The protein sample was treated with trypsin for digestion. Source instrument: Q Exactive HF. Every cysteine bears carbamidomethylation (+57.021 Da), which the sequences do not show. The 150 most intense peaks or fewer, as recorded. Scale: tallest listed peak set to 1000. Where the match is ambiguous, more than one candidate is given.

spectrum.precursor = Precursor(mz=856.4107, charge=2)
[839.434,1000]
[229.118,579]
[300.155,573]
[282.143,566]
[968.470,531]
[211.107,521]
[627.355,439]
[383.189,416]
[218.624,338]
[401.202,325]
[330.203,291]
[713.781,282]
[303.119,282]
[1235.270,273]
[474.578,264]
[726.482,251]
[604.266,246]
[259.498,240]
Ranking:
1) [Formyl]-VTATDLDEPDTLHTR (low)
Observed mass: 1710.807 Da
Labelled peaks:
| m/z | ion |
|---|---|
| 211.11 | b2-H2O |
| 229.12 | b2 |
| 282.14 | b3-H2O |
| 300.16 | b3 |
| 383.19 | b4-H2O |
| 401.20 | b4 |
| 627.36 | y5 |
| 839.43 | y7 |
| 968.47 | y8 |